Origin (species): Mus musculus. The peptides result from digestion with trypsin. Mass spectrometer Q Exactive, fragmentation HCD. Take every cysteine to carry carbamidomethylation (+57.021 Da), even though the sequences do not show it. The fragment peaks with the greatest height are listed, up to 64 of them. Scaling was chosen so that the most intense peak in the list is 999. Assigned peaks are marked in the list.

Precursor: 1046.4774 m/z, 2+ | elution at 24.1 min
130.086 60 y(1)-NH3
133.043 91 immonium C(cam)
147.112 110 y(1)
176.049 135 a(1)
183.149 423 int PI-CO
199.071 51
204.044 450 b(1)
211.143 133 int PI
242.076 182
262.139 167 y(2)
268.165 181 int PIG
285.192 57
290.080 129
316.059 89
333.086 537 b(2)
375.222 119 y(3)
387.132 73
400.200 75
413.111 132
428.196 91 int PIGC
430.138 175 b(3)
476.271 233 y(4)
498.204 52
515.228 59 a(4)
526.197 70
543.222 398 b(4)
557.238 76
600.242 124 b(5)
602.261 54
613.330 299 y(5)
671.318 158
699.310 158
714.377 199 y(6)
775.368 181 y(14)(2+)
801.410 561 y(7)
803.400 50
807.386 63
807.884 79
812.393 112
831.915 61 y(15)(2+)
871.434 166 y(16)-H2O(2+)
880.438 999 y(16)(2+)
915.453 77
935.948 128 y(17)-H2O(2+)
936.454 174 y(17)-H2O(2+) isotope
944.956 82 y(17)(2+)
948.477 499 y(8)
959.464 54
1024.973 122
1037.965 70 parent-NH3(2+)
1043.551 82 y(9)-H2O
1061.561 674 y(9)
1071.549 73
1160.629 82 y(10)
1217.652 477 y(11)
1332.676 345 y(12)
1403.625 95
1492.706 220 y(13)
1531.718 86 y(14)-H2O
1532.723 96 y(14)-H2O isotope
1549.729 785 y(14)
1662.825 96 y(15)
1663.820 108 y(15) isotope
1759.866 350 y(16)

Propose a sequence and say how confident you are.
1. [+43.0058]-CEPIGCDGVLFSTHTLDK (90%)